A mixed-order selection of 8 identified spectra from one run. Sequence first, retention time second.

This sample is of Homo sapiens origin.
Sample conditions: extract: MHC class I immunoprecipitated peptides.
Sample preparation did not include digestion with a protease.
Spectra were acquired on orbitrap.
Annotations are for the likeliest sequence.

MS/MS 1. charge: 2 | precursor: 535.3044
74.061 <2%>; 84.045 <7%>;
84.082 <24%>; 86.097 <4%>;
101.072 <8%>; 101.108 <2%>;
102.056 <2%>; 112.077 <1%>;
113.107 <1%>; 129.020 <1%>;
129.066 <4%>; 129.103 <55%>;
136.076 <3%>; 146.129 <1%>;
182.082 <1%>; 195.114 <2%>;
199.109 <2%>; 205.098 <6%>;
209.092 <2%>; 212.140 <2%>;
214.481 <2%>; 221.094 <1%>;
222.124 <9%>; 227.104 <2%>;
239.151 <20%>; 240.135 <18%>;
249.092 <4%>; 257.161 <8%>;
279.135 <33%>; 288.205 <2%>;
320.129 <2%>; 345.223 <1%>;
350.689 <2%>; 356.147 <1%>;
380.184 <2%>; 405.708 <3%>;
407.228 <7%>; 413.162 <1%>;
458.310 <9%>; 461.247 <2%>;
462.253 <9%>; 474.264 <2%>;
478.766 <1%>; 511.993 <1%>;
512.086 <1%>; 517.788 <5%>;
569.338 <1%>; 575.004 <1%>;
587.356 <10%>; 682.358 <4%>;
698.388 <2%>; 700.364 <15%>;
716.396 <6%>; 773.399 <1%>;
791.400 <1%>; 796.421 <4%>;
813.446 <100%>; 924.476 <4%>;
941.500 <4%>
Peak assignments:
y2: 288.205
y4: 458.310
y5: 587.356
y6: 716.396
y7: 813.446
y7(2+): 407.228
y8: 941.500
b2: 257.161
y5-18: 569.338
y6-18: 698.388
y7-17: 796.421
y8-17: 924.476
y8-18(2+): 462.253
b2-18: 239.151
b2-17: 240.135
b8-17(2+): 461.247
a1: 101.108
PE-28 internal: 199.109
PE-18 internal: 209.092
PE internal: 227.104
PEE internal: 356.147
PEEGLR internal: 682.358
imm E-18: 84.045
imm K-17: 84.082
imm L/I: 86.097
imm Q: 101.072
imm E: 102.056
Candidates, best first:
1. KQPEEGLRL - very strong
Eluted at 46.8 min

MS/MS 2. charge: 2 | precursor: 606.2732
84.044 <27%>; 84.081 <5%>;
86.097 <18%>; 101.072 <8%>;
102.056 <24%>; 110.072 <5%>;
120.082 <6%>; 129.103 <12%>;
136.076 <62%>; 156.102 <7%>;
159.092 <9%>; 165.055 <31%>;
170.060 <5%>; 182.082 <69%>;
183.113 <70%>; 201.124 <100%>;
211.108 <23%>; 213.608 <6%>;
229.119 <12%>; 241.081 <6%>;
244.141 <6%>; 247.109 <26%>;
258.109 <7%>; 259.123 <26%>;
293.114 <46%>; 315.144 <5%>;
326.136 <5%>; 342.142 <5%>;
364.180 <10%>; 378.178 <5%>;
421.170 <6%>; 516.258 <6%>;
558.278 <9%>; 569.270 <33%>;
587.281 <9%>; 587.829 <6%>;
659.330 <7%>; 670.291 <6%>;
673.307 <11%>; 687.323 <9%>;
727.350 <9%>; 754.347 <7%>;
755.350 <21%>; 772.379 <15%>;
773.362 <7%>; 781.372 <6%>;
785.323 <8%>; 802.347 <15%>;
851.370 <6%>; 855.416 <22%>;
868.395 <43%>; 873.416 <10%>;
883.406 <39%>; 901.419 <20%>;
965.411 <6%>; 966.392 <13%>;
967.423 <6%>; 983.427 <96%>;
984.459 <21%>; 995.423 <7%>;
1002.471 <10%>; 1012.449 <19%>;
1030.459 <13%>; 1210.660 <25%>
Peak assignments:
y1: 182.082
y5: 781.372
y6: 868.395
y7: 983.427
b2: 229.119
b5: 587.281
b6: 773.362
b7: 901.419
b8: 1030.459
y2-18: 293.114
y3-18: 421.170
y6-17: 851.370
y7-18: 965.411
y7-17: 966.392
b2-18: 211.108
b3-18: 326.136
b5-18: 569.270
b6-18: 755.350
b6-18(2+): 378.178
b7-18: 883.406
b8-18: 1012.449
a1: 102.056
a2: 201.124
a8: 1002.471
SR internal: 244.141
QE internal: 258.109
WQ internal: 315.144
SRWQ internal: 558.278
imm E-18: 84.044
imm Q: 101.072
imm Y: 136.076
imm W: 159.092
Candidates, best first:
1. EVDSRWQEY - very strong
Eluted at 52.6 min

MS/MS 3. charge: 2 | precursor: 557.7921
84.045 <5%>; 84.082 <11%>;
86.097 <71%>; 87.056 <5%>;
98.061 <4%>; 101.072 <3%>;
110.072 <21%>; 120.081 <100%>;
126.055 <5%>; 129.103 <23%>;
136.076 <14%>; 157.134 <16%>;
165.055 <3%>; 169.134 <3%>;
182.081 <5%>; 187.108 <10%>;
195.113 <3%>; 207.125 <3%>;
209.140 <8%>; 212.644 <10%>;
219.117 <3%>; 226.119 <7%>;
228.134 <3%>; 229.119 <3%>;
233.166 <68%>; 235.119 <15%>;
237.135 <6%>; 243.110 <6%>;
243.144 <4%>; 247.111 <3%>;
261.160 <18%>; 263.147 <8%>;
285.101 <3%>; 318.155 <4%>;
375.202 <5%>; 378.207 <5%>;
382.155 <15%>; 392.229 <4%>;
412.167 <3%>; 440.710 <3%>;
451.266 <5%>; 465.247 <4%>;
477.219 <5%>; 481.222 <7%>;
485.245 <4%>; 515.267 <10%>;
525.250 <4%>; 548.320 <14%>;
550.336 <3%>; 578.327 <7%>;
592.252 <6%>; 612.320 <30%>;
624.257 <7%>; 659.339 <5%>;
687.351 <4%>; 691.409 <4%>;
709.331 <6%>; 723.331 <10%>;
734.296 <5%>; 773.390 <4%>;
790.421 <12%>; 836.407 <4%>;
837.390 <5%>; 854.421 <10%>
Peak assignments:
y3: 378.207
y4: 515.267
y5: 612.320
y7: 854.421
b2: 261.160
b3: 375.202
y4-64: 451.266
y5-64: 548.320
y7-64: 790.421
y7-17: 837.390
a2: 233.166
PH-28 internal: 207.125
M(ox)V-28 internal: 219.117
QP internal: 226.119
LN internal: 228.134
PH internal: 235.119
NQ internal: 243.110
M(ox)V internal: 247.111
HM(ox) internal: 285.101
PHM(ox) internal: 382.155
NQPH internal: 477.219
PHM(ox)V internal: 481.222
imm Q-17: 84.045
imm L/I: 86.097
imm N: 87.056
imm Q: 101.072
imm H: 110.072
imm F: 120.081
Candidates, best first:
1. FLNQPHM(ox)VL - very strong
Eluted at 62.8 min

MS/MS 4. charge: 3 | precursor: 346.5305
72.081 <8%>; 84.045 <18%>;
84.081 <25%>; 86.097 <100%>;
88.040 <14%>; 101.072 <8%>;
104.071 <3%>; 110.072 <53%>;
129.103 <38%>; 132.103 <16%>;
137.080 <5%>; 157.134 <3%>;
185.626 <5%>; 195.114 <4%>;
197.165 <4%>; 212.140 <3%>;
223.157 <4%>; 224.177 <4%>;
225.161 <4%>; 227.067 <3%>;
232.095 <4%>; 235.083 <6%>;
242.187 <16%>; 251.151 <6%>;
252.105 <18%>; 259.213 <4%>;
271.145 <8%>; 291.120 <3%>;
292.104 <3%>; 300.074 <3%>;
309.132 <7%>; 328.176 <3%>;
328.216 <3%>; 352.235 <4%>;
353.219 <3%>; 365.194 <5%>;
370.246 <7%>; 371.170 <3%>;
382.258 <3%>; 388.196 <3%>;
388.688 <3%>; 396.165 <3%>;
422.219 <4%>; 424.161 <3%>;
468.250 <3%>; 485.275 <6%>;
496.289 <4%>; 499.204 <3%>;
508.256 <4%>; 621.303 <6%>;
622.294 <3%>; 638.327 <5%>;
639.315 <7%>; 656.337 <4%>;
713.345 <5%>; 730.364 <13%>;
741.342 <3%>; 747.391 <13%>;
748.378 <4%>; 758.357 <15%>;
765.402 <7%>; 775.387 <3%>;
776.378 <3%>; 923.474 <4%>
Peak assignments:
y1: 132.103
y4: 496.289
b2: 242.187
b3: 370.246
b3(2+): 185.626
b4: 485.275
b6: 656.337
b2-18: 224.177
b2-17: 225.161
b3-18: 352.235
b3-17: 353.219
b4-17: 468.250
b6-18: 638.327
b6-17: 639.315
b7-18: 775.387
b7-17: 776.378
b7-18(2+): 388.196
b7-17(2+): 388.688
HL-28 internal: 223.157
HL internal: 251.151
GNH internal: 309.132
NHL internal: 365.194
DGNH internal: 424.161
imm Q-17: 84.045
imm K-17: 84.081
imm L/I: 86.097
imm D: 88.040
imm Q: 101.072
imm H: 110.072
Candidates, best first:
1. KLQDGNHLL - very strong
Eluted at 45.1 min

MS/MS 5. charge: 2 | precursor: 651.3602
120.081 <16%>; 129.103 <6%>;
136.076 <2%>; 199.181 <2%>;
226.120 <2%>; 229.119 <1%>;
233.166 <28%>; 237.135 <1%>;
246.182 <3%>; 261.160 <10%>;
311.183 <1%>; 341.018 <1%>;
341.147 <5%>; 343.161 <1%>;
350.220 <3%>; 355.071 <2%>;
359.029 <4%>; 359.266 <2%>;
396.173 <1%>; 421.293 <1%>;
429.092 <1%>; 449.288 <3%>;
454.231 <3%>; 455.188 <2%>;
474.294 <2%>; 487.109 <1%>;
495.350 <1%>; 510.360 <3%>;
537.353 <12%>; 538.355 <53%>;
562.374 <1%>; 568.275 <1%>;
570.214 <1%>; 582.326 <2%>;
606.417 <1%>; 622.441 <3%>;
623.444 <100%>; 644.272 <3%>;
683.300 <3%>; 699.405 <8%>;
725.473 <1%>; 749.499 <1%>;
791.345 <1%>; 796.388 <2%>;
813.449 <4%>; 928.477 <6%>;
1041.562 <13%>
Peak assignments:
y2: 246.182
y3: 359.266
y4: 474.294
y6: 699.405
y7: 813.449
y8: 928.477
y9: 1041.562
b2: 261.160
a2: 233.166
PQD internal: 341.147
IDN internal: 343.161
PQDL internal: 454.231
DNPQ internal: 455.188
PQDLK internal: 582.326
imm F: 120.081
Candidates, best first:
1. FIIDNPQDLKV - very strong
Eluted at 81.7 min

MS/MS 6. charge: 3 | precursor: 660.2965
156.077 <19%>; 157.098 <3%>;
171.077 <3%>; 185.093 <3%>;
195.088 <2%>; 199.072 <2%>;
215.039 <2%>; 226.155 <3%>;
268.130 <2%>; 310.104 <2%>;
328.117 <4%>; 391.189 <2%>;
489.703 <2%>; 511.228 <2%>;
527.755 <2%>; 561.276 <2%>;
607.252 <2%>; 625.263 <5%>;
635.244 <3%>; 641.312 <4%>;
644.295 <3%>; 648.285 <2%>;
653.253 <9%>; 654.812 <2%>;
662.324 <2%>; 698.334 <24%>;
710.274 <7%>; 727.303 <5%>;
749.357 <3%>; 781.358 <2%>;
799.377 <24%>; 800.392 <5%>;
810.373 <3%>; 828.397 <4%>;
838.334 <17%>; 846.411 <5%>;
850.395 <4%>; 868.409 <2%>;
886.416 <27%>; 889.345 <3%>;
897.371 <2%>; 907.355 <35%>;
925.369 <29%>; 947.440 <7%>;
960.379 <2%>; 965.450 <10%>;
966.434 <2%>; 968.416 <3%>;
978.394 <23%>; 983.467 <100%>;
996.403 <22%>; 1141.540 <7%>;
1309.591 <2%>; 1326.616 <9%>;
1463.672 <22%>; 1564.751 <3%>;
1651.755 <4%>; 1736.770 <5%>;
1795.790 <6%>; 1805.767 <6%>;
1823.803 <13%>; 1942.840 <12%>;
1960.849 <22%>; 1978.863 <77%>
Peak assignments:
y1: 156.077
y6: 641.312
y7: 698.334
y8: 799.377
y9: 886.416
y10: 983.467
y11(2+): 527.755
y12: 1141.540
y14: 1326.616
y15: 1463.672
y17: 1651.755
b2: 199.072
b3: 328.117
b6: 653.253
b7: 710.274
b8: 838.334
b9: 925.369
b10: 996.403
b18: 1736.770
b19: 1823.803
y8-18(2+): 391.189
y9-18: 868.409
y10-18: 965.450
y10-17: 966.434
y14-17: 1309.591
y14-18(2+): 654.812
b3-18: 310.104
b6-18: 635.244
b9-18: 907.355
b10-18: 978.394
b10-18(2+): 489.703
b19-18: 1805.767
a2: 171.077
a6: 625.263
a9: 897.371
a19: 1795.790
precursor: 1978.863
PS-28 internal: 157.098
PS internal: 185.093
HG internal: 195.088
Candidates, best first:
1. (pyro)-QSESTHGQSAPSTGGRQGSH - very strong
Eluted at 22.7 min

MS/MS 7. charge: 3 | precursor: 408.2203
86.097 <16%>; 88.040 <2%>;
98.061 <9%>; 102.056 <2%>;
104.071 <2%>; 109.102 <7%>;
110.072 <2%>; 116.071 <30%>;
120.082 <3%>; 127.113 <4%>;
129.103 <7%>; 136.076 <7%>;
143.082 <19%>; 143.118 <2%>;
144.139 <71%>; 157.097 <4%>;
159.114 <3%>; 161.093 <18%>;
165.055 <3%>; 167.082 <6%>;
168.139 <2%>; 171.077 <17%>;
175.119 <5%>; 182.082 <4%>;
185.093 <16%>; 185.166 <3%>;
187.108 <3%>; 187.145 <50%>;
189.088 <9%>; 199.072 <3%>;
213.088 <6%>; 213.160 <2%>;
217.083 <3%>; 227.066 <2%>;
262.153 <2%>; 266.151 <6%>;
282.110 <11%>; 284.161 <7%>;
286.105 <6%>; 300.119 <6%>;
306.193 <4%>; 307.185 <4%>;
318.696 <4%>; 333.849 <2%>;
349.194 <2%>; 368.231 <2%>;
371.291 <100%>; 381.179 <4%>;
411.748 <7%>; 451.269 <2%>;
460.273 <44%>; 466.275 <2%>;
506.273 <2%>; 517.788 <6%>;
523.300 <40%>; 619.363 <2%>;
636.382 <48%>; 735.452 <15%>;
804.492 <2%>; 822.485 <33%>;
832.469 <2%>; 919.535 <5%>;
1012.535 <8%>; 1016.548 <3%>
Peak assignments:
y1: 175.119
y3: 466.275
y4: 523.300
y4(2+): 262.153
y5: 636.382
y5(2+): 318.696
y6: 735.452
y6(2+): 368.231
y7: 822.485
y7(2+): 411.748
y8: 919.535
y8(2+): 460.273
y8(3+): 307.185
y9(2+): 517.788
b2: 189.088
y4-17: 506.273
y5-17: 619.363
y8-18(2+): 451.269
y9-18: 1016.548
b2-18: 171.077
b3-18: 286.105
a2: 161.093
PS-28 internal: 157.097
SV-28 internal: 159.114
PS-18 internal: 167.082
PS internal: 185.093
VL-28 internal: 185.166
SV internal: 187.108
TD-18 internal: 199.072
DP internal: 213.088
VL internal: 213.160
TD internal: 217.083
PSV-18 internal: 266.151
DPS-18 internal: 282.110
PSV internal: 284.161
DPS internal: 300.119
imm L/I: 86.097
imm D: 88.040
imm Y: 136.076
Candidates, best first:
1. STDPSVLGKYR - very strong
Eluted at 45.7 min

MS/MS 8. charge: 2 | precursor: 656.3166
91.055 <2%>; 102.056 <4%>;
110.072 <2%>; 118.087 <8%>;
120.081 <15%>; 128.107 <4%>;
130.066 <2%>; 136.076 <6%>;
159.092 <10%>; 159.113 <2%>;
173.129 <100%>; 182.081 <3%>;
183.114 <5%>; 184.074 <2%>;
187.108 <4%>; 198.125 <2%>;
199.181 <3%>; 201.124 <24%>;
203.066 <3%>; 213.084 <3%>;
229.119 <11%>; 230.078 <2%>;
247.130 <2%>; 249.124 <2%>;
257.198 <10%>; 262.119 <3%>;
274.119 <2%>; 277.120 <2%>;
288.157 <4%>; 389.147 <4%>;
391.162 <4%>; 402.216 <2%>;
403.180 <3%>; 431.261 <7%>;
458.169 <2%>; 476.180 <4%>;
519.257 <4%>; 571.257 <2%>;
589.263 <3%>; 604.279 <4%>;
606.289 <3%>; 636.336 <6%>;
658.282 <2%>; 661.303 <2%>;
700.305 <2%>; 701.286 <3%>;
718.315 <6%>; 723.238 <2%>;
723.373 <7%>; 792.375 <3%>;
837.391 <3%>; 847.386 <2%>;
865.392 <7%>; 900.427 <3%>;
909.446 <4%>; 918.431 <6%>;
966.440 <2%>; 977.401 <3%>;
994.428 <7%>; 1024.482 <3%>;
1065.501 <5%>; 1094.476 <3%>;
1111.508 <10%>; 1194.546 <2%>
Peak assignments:
y1: 118.087
y2: 247.130
y5: 636.336
y6: 723.373
y7: 909.446
y8: 1024.482
y9: 1111.508
b2: 201.124
b3: 288.157
b4: 403.180
b5: 589.263
b8: 918.431
b9: 1065.501
b10: 1194.546
y2-18: 229.119
y9-17: 1094.476
b2-18: 183.114
b5-18: 571.257
b6-18: 658.282
b8-18: 900.427
a2: 173.129
SD internal: 203.066
FE-28 internal: 249.124
NF internal: 262.119
WS internal: 274.119
FE internal: 277.120
SDW internal: 389.147
NFE internal: 391.162
WSK internal: 402.216
SDWS internal: 476.180
KNFE internal: 519.257
imm E: 102.056
imm F: 120.081
imm W: 159.092
Candidates, best first:
1. SISDWSKNFEV - very strong
Eluted at 81.2 min